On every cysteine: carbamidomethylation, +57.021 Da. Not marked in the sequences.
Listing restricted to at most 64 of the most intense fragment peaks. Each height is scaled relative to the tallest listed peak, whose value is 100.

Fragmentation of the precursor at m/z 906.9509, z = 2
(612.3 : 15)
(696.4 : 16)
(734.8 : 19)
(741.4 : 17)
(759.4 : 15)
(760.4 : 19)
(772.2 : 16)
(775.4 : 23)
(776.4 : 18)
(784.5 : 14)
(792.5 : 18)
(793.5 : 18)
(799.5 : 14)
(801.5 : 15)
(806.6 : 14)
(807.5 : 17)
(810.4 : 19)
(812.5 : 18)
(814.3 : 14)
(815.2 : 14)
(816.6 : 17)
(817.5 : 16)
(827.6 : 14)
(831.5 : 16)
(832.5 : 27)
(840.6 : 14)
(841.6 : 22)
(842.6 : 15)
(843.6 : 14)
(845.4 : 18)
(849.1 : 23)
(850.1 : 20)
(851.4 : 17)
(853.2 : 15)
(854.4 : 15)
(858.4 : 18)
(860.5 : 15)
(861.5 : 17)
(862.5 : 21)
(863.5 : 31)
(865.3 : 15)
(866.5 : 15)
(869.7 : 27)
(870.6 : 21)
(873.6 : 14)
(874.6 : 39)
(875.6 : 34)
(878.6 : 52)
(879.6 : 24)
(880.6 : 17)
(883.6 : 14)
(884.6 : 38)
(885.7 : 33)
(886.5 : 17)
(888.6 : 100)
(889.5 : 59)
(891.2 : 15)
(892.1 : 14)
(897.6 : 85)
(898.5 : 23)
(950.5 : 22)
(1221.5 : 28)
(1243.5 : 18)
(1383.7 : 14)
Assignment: NDWHGGAIVSALSQTGSL [50%]
Neutral mass: 1811.887 Da
Fragment assignments: 759.4 y8-NH3; 792.5 y16 2+; 845.4 y9-H2O; 863.5 y9; 897.6 precursor-H2O 2+; 950.5 b9; 1221.5 b12

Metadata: Experimental condition: run type: standard; material: synthetic tryptic peptide pool. Data were collected with CID fragmentation on Orbitrap Fusion ETD. The fragment scans are low resolution (about ±0.5 m/z). The sample consists of synthetic peptides.